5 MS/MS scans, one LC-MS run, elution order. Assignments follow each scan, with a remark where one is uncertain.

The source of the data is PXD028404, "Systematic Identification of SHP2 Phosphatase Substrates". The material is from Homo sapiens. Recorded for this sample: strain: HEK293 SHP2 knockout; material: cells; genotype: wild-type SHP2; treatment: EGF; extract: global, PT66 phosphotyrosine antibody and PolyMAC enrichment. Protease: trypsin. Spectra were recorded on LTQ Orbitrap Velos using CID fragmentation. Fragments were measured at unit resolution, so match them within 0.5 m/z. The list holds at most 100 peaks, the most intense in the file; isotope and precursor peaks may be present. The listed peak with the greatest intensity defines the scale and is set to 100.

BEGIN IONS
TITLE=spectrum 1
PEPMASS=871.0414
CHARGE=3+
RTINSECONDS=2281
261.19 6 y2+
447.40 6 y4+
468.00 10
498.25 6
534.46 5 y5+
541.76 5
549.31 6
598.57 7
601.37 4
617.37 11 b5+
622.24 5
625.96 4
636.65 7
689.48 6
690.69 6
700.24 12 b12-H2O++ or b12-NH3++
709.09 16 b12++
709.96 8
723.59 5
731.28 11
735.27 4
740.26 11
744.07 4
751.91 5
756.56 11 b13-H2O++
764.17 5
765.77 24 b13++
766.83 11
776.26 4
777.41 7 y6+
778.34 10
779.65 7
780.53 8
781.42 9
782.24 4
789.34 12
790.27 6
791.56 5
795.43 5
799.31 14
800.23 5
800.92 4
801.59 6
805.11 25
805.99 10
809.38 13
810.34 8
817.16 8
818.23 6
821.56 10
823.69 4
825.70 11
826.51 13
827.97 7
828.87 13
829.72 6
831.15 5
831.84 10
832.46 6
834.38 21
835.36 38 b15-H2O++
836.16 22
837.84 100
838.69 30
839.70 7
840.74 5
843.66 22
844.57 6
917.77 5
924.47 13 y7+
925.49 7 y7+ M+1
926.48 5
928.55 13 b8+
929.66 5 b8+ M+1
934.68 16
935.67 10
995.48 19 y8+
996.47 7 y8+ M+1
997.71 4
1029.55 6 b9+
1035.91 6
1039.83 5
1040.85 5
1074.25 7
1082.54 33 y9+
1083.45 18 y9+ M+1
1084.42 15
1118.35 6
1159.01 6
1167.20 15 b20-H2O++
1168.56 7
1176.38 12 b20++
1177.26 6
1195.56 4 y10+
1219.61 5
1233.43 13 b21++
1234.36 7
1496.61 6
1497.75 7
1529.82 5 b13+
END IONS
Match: SREEDPTLTEEEISAM[+15.9949]Y[+79.9663]SSVNK (0.95)
Monoisotopic mass: 2610.1044 Da
Protein match: Phosphoprotein associated with glycosphingolipid-enriched microdomains 1 (PAG1, Q9NWQ8)
Neutral mass: 2610.102 Da

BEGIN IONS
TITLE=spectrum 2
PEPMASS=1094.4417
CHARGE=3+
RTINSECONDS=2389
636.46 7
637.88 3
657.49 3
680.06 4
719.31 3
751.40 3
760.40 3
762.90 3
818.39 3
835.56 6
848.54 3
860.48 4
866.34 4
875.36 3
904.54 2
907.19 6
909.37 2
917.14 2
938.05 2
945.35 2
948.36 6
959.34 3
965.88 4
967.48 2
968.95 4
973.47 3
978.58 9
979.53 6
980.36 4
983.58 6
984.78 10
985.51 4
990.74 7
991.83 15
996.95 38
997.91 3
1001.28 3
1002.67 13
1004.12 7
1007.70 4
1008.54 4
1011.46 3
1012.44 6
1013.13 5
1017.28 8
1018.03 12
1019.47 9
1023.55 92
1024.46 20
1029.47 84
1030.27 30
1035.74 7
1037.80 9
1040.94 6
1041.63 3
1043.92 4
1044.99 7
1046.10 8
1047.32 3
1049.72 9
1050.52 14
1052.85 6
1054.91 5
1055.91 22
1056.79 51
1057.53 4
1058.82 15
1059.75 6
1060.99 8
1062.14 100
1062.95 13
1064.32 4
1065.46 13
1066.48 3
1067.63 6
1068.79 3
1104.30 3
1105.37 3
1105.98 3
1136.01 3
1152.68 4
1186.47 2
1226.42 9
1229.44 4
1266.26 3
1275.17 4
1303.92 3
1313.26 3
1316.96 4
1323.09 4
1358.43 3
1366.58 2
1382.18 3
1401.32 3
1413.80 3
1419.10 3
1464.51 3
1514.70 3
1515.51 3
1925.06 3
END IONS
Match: unassigned
Neutral mass: 3280.303 Da

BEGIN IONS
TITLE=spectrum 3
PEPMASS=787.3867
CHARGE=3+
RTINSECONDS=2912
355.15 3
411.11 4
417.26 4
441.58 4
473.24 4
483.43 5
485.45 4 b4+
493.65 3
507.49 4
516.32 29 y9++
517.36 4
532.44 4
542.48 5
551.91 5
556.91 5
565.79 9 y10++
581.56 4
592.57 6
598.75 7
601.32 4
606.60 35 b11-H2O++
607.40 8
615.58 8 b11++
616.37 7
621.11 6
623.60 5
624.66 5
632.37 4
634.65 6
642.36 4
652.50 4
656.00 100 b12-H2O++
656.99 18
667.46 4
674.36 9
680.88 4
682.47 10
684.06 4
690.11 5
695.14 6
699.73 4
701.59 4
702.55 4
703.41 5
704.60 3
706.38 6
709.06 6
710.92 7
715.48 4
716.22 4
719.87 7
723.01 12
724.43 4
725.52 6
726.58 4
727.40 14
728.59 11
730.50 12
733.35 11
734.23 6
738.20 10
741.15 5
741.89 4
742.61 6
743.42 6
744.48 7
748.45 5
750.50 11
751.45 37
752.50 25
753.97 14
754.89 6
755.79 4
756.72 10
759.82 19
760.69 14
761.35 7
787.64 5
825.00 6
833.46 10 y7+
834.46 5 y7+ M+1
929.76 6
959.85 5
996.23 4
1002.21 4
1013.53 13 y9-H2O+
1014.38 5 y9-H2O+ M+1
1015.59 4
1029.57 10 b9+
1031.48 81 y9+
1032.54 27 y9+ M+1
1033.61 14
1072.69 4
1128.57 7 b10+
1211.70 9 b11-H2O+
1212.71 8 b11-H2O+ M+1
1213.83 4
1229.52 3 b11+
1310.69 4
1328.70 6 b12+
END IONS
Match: LLEENETEAVTVPTPSPT[+79.9663]PVR as its M+1 isotope (0.50); else LLEENETEAVTVPTPS[+79.9663]PTPVR as its M+1 isotope (0.35)
Localization is not certain.
Protein match: BAR/IMD domain-containing adapter protein 2-like 1 (BAIAP2L1, Q9UHR4)
Neutral mass: 2359.138 Da (M+1 peak)

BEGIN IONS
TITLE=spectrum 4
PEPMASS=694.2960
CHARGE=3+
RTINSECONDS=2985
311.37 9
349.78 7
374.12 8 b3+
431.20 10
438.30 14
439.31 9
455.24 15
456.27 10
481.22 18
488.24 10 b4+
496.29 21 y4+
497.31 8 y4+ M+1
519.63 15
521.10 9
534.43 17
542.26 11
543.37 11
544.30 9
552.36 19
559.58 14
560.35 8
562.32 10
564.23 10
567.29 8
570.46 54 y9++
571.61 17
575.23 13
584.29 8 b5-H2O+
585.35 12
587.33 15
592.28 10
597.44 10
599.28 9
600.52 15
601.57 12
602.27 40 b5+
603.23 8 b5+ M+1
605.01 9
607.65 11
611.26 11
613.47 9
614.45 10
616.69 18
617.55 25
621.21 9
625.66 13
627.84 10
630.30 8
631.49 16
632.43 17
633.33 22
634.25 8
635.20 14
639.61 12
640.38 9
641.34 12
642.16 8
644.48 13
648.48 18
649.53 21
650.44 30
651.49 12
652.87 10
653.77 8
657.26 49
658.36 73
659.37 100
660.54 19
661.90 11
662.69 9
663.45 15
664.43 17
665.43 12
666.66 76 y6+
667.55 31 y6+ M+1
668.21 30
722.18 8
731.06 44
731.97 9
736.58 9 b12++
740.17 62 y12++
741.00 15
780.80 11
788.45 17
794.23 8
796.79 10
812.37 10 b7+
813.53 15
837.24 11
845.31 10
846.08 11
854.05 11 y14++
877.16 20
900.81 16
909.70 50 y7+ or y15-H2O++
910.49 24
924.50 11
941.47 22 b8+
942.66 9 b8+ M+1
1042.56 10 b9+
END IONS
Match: DEENNPLETEY[+79.9663]GLSVYK as its M+1 isotope (0.50)
Neutral mass: 2079.866 Da (M+1 peak)

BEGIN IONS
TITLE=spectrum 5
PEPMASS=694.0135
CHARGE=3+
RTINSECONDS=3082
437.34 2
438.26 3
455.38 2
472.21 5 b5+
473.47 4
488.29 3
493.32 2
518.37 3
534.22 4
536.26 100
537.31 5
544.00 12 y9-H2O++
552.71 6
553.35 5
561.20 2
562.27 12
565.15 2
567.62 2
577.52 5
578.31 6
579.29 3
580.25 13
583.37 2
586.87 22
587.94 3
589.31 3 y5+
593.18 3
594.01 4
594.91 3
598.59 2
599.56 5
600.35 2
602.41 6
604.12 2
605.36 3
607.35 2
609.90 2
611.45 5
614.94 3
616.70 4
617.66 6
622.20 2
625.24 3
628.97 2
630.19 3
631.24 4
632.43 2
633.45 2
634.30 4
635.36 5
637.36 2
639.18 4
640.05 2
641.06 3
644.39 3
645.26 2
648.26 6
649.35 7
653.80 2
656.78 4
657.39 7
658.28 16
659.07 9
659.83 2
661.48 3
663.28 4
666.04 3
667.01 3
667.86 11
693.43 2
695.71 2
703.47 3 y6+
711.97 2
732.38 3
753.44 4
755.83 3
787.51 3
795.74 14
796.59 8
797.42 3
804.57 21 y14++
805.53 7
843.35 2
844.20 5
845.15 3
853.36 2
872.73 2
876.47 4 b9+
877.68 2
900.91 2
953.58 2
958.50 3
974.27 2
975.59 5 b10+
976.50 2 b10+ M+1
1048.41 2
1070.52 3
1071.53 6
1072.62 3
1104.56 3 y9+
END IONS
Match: ATGNQPPPLVGTY[+79.9663]NTLLSR as its M+1 isotope (0.60); else ATGNQPPPLVGT[+79.9663]YNTLLSR as its M+1 isotope (0.30)
Localization is not certain.
Protein match: Discoidin, CUB and LCCL domain-containing protein 2 (DCBLD2, Q96PD2)
Neutral mass: 2079.019 Da (M+1 peak)